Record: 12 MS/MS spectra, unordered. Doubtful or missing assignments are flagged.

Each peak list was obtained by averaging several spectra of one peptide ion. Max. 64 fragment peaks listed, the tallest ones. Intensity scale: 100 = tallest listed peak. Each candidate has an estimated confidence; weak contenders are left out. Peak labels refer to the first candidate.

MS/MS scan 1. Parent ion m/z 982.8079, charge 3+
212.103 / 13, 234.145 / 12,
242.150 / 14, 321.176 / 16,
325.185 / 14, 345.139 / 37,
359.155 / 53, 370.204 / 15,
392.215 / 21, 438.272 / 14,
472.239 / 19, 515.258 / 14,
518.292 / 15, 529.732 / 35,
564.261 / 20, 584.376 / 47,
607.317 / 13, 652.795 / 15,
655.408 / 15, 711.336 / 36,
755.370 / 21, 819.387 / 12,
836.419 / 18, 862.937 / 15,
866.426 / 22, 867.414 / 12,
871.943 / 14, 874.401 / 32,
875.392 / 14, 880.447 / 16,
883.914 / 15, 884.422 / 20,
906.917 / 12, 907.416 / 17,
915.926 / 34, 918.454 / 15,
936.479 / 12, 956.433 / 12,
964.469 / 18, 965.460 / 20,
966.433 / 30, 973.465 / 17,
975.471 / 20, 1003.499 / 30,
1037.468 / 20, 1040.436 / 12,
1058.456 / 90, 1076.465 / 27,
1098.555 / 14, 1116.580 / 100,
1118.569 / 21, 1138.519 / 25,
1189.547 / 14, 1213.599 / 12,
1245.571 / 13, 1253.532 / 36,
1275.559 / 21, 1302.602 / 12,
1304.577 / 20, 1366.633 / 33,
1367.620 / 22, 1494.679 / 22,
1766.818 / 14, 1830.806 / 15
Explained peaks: 234.145 [y2], 321.176 [y3], 392.215 [y4], 564.261 [y6], 711.336 [y7], 874.401 [y8], 1076.465 [y9], 1275.559 [y11], 867.414 [y15^2+], 1830.806 [y16], 915.926 [y16^2+], 345.139 [b4], 866.426 [b9], 1003.499 [b10], 1116.580 [b11], 1213.599 [b12], 607.317 [b12^2+], 836.419 [b16^2+], 871.943 [b17^2+], 1118.569 [b20^2+], 1058.456 [y9-H2O], 529.732 [y9-H2O^2+], 1766.818 [y16-CH4SO], 883.914 [y16-CH4SO^2+], 906.917 [y16-H2O^2+], 907.416 [y16-NH3^2+], 212.103 [b3-H2O], 1098.555 [b11-H2O], 862.937 [b17-H2O^2+], 1304.577 [b24-H2O^2+], 875.392 [y8 isotope], 884.422 [y16-CH4SO^2+ isotope]
ID: ATGDIATVHHLPPTLM[Oxidation]AQW[Oxidation]YFGDASSK (98%)
Calculated mass: 2945.4018 Da
Intensity explained: 56%

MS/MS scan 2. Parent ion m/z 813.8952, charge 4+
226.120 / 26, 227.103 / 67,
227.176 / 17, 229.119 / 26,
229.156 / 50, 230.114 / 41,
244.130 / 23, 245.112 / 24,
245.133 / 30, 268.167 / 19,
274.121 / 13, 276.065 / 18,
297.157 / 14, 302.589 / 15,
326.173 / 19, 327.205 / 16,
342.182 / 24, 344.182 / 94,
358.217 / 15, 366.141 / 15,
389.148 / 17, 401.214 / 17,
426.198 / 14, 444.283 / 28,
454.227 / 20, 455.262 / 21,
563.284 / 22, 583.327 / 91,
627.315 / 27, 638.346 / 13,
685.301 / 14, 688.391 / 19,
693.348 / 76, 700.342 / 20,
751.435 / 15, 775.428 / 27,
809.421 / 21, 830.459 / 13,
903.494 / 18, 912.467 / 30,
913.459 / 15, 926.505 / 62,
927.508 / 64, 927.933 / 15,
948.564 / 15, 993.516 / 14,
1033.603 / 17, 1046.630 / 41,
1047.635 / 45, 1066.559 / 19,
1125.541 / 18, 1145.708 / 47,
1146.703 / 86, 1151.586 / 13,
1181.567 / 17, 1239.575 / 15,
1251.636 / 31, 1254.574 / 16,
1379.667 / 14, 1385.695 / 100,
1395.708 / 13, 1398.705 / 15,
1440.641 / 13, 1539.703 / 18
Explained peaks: 903.494 [y9], 1125.541 [y10], 563.284 [y10^2+], 1254.574 [y11], 927.933 [y17^2+], 229.119 [b2], 912.467 [b9], 1251.636 [b12], 1398.705 [b13], 401.214 [y4-NH3], 426.198 [b5-H2O], 913.459 [b9 isotope]
ID: LDGASLHFAPLEFPAVADFEC[Cysteinyl]TTALVEAAK (60%)

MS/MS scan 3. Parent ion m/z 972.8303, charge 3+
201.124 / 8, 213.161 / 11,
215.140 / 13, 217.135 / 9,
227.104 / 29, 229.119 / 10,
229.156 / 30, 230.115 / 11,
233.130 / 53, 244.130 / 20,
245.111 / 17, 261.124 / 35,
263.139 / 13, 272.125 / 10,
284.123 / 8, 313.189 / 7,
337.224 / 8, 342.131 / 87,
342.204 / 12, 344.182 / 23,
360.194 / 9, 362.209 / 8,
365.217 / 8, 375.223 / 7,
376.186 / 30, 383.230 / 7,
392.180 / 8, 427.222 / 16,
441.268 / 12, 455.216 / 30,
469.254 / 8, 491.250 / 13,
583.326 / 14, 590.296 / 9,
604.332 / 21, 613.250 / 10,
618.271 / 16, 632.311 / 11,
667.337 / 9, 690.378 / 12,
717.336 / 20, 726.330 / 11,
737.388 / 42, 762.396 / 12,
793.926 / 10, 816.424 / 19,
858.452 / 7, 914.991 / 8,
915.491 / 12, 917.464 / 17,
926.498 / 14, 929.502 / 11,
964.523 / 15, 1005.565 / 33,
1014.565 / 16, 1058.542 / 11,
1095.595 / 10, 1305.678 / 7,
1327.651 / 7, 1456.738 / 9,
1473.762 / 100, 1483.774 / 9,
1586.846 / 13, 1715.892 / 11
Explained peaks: 375.223 [y3], 667.337 [y5], 1005.565 [y8], 1305.678 [y11], 1473.762 [y13], 737.388 [y13^2+], 1586.846 [y14], 793.926 [y14^2+], 1715.892 [y15], 858.452 [y15^2+], 914.991 [y16^2+], 964.523 [y17^2+], 1095.595 [y19^2+], 229.119 [b2], 455.216 [b4], 244.130 [y2-H2O], 245.111 [y2-NH3], 1456.738 [y13-NH3], 201.124 [a2], 427.222 [a4], 284.123 [int ADP], 342.204 [int VIE], 362.209 [int YVV], 441.268 [int VVIE], 915.491 [y16^2+ isotope]
ID: DLPED[Carboxy]IYVVIEIPANADPIKYEIDK (99%)
Calculated mass: 2915.4692 Da
Intensity explained: 40%

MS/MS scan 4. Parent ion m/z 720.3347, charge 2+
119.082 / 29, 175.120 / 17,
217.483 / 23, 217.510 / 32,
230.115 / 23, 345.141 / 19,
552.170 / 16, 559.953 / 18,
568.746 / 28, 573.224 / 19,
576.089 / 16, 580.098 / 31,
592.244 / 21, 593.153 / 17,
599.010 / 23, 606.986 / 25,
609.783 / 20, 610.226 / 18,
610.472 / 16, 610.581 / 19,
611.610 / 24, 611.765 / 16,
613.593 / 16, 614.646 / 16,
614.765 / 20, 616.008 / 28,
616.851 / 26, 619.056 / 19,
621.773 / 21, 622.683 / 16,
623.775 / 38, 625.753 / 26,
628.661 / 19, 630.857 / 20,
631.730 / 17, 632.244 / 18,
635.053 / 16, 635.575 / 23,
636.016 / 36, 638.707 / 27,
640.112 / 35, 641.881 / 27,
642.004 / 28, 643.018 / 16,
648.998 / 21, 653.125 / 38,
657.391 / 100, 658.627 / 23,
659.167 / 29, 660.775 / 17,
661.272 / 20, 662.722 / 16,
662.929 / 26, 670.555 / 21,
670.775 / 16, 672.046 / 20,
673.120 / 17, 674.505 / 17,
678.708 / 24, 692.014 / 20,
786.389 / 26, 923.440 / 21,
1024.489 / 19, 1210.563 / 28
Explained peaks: 175.120 [y1], 786.389 [y7], 923.440 [y8], 1024.489 [y9], 1210.563 [y11], 230.115 [b2], 345.141 [b3]
ID: TQDATHGNSLS[Oxidation]HR (90%)
Calculated mass: 1438.6549 Da
Intensity explained: 10%

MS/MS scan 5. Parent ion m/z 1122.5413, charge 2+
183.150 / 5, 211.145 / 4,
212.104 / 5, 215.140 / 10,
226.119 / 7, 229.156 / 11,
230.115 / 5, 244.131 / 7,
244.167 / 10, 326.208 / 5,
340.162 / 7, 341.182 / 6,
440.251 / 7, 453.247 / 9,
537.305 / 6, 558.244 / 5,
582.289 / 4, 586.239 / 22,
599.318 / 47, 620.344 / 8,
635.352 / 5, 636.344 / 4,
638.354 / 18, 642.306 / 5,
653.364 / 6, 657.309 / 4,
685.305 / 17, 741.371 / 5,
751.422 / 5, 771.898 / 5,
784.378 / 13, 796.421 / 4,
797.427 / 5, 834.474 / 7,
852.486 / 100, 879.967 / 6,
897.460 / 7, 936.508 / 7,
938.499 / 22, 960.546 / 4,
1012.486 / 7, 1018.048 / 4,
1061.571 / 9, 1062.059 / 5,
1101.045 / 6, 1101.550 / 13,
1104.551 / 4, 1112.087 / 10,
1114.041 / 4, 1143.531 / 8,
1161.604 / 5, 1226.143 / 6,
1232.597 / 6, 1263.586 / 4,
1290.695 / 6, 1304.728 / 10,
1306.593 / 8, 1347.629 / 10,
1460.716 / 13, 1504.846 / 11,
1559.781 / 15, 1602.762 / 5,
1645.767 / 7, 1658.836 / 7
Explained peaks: 244.167 [y2], 599.318 [y6], 938.499 [y9], 1101.550 [y10], 1232.597 [y11], 1347.629 [y12], 1460.716 [y13], 1559.781 [y14], 1658.836 [y15], 586.239 [b5], 685.305 [b6], 784.378 [b7], 897.460 [b8], 1012.486 [b9], 1143.531 [b10], 1306.593 [b11], 1645.767 [b14], 341.182 [y3-NH3], 582.289 [y6-NH3], 558.244 [a5], 657.309 [a6], 1114.041 [p-NH3^2+], 183.150 [int PL-CO], 211.145 [int PL], 212.104 [int NP]
ID: GQY[Carbamyl]GHVVIDMYPLEPGSNPK (90%)
Calculated mass: 2243.0681 Da
Intensity explained: 44%

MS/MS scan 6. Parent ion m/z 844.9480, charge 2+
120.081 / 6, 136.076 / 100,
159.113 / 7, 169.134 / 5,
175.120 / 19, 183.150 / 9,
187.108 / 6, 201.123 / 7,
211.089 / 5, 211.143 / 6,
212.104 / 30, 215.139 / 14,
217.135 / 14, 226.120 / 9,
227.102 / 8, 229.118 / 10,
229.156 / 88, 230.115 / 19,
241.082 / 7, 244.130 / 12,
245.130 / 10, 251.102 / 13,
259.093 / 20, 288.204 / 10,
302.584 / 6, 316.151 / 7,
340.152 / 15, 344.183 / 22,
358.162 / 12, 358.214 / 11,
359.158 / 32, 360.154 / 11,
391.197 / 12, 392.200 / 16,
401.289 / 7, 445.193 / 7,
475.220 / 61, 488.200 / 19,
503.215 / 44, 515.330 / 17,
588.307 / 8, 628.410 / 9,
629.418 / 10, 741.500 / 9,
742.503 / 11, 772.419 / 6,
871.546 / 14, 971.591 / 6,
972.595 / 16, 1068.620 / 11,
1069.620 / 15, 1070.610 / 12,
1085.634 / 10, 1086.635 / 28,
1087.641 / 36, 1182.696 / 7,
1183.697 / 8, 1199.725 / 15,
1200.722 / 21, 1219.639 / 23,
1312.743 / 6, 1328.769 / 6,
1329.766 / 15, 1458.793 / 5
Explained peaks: 175.120 [y1], 288.204 [y2], 401.289 [y3], 515.330 [y4], 628.410 [y5], 741.500 [y6], 971.591 [y8], 1085.634 [y9]
ID: [Methylthio]-SVEELNTELLNLLR (90%)
Calculated mass: 1687.8815 Da
Intensity explained: 8%

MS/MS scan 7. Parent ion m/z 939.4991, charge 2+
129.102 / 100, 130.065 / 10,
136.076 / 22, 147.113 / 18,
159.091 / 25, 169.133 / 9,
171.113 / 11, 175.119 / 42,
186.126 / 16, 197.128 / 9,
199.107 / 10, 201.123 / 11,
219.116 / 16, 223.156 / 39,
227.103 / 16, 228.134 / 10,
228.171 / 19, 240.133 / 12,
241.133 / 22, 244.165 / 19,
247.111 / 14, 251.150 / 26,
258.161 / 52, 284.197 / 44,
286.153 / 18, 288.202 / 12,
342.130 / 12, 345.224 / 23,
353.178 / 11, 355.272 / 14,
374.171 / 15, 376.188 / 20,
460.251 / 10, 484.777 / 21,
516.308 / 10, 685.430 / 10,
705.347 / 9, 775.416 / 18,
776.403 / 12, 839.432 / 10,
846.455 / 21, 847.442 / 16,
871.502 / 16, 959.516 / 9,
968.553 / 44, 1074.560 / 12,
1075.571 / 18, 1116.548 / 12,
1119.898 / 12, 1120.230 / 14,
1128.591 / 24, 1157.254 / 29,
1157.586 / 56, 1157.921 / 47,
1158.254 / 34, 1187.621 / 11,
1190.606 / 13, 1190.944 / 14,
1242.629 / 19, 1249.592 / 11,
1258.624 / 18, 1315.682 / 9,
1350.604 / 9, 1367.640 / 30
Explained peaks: 147.113 [y1], 1367.640 [y11], 171.113 [b2], 284.197 [b3], 129.102 [y1-H2O], 1350.604 [y11-NH3], 159.091 [immonium W]
ID: LGIVKPWN[Oxidation]STWFANTK (90%)
Calculated mass: 1876.9836 Da
Intensity explained: 18%

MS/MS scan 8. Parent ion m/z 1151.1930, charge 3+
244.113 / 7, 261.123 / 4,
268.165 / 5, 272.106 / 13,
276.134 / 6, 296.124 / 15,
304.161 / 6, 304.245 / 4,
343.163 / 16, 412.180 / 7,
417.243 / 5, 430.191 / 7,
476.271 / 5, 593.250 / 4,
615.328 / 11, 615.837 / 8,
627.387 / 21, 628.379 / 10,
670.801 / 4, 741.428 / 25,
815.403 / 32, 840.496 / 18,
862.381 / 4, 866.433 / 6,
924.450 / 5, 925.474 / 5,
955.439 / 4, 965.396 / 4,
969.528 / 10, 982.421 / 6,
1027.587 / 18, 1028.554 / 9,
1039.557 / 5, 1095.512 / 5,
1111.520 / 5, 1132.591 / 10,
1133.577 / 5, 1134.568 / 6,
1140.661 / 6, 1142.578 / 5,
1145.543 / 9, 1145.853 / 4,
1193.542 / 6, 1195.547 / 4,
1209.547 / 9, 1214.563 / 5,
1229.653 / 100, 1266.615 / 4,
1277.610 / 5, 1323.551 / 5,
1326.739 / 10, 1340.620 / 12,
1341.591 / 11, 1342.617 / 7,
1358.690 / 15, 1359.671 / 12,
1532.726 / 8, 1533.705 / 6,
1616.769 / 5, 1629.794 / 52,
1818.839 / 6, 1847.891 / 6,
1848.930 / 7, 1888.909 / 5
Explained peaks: 304.161 [y2], 417.243 [y3], 627.387 [y5], 741.428 [y6], 840.496 [y7], 969.528 [y8], 1132.591 [y9], 1229.653 [y10], 615.328 [y10^2+], 1358.690 [y11], 1532.726 [y12], 1629.794 [y13], 815.403 [y13^2+], 343.163 [b3], 430.191 [b4], 593.250 [b5], 982.421 [b9], 1095.512 [b10], 1209.547 [b11], 1340.620 [b12], 476.271 [y8-H2O^2+], 412.180 [b4-H2O], 965.396 [b9-NH3], 1323.551 [b12-NH3], 1145.543 [p-NH3^3+], 244.113 [int PC[Propionamide]-CO], 261.123 [int PY], 272.106 [int PC[Propionamide]], 615.837 [y10^2+ isotope], 628.379 [y5 isotope], 1133.577 [y9 isotope], 1134.568 [y9 2nd isotope], 1359.671 [y11 isotope], 1533.705 [y12 isotope]
ID: NDLSYAGNFLNMM[Oxidation]FSTPC[Propionamide]EPYEVNPILER (95%)
Calculated mass: 3450.5571 Da
Intensity explained: 71%

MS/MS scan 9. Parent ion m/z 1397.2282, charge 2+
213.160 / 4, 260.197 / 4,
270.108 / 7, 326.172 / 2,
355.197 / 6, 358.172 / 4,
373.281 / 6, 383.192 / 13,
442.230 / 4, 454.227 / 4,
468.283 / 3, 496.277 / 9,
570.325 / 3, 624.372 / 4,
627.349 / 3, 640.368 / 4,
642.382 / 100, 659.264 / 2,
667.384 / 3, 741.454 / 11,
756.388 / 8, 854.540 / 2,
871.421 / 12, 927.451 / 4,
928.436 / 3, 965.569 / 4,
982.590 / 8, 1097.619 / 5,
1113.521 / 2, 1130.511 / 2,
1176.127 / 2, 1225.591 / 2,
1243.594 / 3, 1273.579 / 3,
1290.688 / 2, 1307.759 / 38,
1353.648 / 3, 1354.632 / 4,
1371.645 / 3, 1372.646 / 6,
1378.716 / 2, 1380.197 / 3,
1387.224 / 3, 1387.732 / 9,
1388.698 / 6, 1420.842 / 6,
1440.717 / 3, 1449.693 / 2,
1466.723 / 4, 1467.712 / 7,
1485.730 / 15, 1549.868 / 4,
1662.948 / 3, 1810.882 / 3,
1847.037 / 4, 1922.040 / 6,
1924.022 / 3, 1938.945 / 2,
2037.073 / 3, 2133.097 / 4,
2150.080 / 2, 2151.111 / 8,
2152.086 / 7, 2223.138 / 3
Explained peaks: 260.197 [y2], 373.281 [y3], 642.382 [y6], 741.454 [y7], 854.540 [y8], 982.590 [y9], 1097.619 [y10], 1307.759 [y12], 1420.842 [y13], 1924.022 [y17], 213.160 [b2], 442.230 [b4], 570.325 [b5], 627.349 [b6], 756.388 [b7], 927.451 [b9], 1113.521 [b10], 2152.086 [b19], 624.372 [y6-H2O], 965.569 [y9-NH3], 2150.080 [y19-NH3], 270.108 [int PGD], 326.172 [int PID], 358.172 [int NDK], 383.192 [int PGDI], 454.227 [int PIDQ], 496.277 [int PGDII]
ID: VINDKGENGWMEIPIDQLVPGDIIK (99%)
Calculated mass: 2792.4419 Da
Intensity explained: 63%

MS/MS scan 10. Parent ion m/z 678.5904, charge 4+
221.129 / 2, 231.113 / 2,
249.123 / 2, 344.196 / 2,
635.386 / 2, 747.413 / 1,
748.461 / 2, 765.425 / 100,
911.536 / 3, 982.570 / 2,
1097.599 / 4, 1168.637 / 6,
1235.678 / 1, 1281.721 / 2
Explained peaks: 635.386 [y5], 911.536 [y7], 982.570 [y8], 1097.599 [y9], 1168.637 [y10], 1281.721 [y11], 765.425 [y13^2+], 221.129 [int FT-CO], 231.113 [int FT-H2O], 249.123 [int FT]
ID: DEHWIC[Carbamidomethyl]GQRFTIADAYLFTVLR (90%)
Calculated mass: 2710.3326 Da
Intensity explained: 95%

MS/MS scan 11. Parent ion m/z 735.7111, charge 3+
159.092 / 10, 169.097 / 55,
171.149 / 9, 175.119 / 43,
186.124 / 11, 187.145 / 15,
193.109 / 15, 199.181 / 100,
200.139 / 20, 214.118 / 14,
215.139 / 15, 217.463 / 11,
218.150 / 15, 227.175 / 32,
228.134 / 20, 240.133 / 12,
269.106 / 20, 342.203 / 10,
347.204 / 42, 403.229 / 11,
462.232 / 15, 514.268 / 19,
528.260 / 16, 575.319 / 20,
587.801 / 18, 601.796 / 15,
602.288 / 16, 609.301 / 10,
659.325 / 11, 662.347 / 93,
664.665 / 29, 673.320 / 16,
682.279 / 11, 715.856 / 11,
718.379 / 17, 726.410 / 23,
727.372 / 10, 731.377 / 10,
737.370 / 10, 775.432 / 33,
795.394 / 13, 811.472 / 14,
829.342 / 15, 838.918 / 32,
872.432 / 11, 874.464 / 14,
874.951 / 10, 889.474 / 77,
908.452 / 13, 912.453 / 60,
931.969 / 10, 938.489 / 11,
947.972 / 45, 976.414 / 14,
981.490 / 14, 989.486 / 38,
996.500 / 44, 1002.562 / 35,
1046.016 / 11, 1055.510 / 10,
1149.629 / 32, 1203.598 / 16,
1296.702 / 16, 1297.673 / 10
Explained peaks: 175.119 [y1], 347.204 [y3], 462.232 [y4], 575.319 [y5], 662.347 [y6], 775.432 [y7], 1297.673 [y11], 874.951 [y15^2+], 227.175 [b2], 342.203 [b3], 908.452 [b8], 1055.510 [b9], 528.260 [b9^2+], 601.796 [b10^2+], 715.856 [b12^2+], 199.181 [a2], 602.288 [b10^2+ isotope]
ID: LLDDGKEHFFIN[Deamidated]ISLDTAR (99%)
Calculated mass: 2204.1113 Da
Intensity explained: 34%

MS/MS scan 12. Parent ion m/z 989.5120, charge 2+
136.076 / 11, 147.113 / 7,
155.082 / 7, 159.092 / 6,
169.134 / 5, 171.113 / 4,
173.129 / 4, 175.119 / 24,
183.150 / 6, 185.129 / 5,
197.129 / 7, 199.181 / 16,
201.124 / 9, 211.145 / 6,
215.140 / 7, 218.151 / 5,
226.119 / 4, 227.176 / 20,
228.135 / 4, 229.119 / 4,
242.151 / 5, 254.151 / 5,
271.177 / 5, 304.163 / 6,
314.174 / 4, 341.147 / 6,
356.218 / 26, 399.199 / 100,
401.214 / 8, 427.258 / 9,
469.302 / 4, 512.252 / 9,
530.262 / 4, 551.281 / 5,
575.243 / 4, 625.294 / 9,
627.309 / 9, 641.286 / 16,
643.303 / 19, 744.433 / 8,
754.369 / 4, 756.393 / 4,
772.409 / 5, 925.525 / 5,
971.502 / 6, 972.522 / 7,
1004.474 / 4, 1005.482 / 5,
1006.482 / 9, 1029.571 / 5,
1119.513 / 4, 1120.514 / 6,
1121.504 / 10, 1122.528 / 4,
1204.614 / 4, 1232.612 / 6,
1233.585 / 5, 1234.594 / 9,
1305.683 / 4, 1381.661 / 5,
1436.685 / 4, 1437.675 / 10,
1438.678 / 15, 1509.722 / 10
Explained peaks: 175.119 [y1], 304.163 [y2], 401.214 [y3], 530.262 [y4], 643.303 [y5], 756.393 [y6], 1006.482 [y8], 1121.504 [y9], 1234.594 [y10], 1381.661 [y11], 1438.678 [y12], 1509.722 [y13], 227.176 [b2], 356.218 [b3], 469.302 [b4], 744.433 [b7], 512.252 [y4-H2O], 625.294 [y5-H2O], 1204.614 [b11-H2O], 199.181 [a2], 185.129 [int LA], 201.124 [int LD-CO], 229.119 [int LD], 242.151 [int LAG], 314.174 [int ELA], 427.258 [int LELA], 136.076 [immonium Y]
ID: ILELAGFLDSYIP[Oxidation]EPER (99%)
Calculated mass: 1977.0095 Da
Intensity explained: 47%

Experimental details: This one is from Escherichia coli. The fragmentation method was HCD.